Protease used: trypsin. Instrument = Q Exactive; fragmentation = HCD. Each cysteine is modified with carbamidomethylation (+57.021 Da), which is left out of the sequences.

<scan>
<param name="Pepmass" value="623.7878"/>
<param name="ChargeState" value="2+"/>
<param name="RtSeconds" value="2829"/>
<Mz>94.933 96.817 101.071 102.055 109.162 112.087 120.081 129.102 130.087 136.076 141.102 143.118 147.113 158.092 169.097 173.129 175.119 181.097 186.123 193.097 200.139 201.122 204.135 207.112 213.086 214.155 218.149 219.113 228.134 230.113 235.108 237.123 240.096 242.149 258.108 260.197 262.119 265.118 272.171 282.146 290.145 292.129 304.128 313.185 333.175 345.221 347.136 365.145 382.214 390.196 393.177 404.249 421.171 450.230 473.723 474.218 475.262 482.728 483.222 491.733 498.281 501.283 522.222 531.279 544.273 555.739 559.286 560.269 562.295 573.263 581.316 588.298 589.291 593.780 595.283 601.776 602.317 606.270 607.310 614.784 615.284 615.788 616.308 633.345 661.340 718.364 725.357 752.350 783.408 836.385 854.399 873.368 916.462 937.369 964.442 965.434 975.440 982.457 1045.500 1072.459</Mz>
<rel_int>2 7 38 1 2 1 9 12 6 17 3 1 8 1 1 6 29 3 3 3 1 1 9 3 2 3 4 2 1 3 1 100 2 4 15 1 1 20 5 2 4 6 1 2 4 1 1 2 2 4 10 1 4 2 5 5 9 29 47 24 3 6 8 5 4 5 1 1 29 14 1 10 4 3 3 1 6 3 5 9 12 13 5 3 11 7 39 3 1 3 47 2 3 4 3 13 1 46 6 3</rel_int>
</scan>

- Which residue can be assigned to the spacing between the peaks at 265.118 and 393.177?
  The separation is 128.059, consistent with glutamine (Q) at residue mass 128.059.

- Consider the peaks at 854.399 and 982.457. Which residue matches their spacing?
  Spacing 128.058 -> glutamine (Q), residue mass 128.059.

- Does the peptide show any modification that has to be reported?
  None to report.

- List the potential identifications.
  1) TYQEYSGKDR (very high)

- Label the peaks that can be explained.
  y1 175.119
y2 290.145
y4 475.262
y5 562.295
y6 725.357
y7 854.399
y8 982.457
y8++ 491.733
y9++ 573.263
b2 265.118
b3 393.177
b4 522.222
b9 1072.459
y1-NH3 158.092
y7-H2O 836.385
y8-H2O 964.442
y8-NH3 965.434
y8-H2O++ 482.728
y8-NH3++ 483.222
a2 237.123
precursor-H2O++ 614.784
int(GK) 186.123
int(QE-CO) 230.113
int(QE-H2O) 240.096
int(QE) 258.108
int(YQ) 292.129
int(YQE) 421.171
Imm-Q 101.071
Imm-E 102.055
Imm-R-NH3 112.087
Imm-Y 136.076
precursor-H2O++ isotope 615.284
precursor-H2O++ 2nd isotope 615.788

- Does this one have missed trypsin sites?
  1 altogether: after K8.

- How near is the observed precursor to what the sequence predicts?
  A theoretical m/z of 623.7886 puts the error at -1.2 ppm.

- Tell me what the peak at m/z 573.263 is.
  m/z 573.263 is y9++: the last 9 residues (YQEYSGKDR), charge 2+.